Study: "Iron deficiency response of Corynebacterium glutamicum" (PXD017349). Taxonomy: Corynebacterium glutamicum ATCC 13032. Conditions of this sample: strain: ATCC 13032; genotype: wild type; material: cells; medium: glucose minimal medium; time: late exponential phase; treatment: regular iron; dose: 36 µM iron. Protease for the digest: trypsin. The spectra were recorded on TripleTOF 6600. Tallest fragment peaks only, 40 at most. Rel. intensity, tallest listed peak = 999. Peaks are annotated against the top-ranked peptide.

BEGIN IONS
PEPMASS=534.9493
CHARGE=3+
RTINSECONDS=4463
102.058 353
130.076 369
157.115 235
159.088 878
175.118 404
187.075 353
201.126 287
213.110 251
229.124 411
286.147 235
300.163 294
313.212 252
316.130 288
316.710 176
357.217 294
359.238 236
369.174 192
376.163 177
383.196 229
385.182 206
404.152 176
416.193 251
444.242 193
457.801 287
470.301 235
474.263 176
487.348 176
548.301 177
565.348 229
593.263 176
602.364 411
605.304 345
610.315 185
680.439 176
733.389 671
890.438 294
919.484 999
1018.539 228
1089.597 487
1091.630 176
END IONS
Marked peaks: 602.364 (y(5)), 733.389 (y(6) +M), 919.484 (y(7) +W), 1018.539 (y(8) +V), 1089.597 (y(9) +A), 357.217 (y(3)-NH3), 470.301 (y(4)-NH3)
Sequences that fit:
- VGEEVAVWMDLARK, probable, 90%
Mods: none; Elemental formula: C71H115N19O21S; Monoisotopic mass: 1601.8236 Da; Mass error: +1.6 ppm; Explained intensity: 27%; Cleavages seen: 5 of 13; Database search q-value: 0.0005; Source protein: D-3-phosphoglycerate dehydrogenase (Cgl1284, Q8NQY7); Residues: 322-335; Measured neutral mass: 1601.826 Da